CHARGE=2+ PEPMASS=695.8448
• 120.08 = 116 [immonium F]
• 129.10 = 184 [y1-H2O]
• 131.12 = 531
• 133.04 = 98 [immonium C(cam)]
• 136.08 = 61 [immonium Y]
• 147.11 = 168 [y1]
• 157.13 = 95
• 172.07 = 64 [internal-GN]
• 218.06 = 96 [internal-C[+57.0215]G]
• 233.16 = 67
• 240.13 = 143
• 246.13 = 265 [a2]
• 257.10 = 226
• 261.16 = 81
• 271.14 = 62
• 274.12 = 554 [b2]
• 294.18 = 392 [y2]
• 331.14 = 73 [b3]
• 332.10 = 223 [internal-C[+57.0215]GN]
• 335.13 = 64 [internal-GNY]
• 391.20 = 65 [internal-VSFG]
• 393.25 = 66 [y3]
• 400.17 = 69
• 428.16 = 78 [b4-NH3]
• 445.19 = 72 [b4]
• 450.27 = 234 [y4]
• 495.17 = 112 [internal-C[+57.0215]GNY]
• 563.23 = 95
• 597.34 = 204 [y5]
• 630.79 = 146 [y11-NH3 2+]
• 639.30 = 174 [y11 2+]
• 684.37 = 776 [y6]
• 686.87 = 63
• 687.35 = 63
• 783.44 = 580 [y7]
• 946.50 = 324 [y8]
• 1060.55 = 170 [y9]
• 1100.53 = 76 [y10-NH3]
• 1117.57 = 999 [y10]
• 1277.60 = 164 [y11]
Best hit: LC[+57.0215]GNYVSFGVFK 99%
Modified residues: carbamidomethylation on C2 | Elemental formula: C65H95N15O17S | Error: -0.0 ppm | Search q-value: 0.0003 | Cleavage: one end was not made by the enzyme | Residues the ladder does not order: none

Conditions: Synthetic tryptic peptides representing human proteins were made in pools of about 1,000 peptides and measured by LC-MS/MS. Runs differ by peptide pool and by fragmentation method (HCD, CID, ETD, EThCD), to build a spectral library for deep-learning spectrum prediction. Recorded for this sample: run type: standard; material: synthetic tryptic peptide pool. Fragmentation was carried out by HCD, with Orbitrap Fusion ETD as the instrument. No biological sample was used; the peptides were synthesised.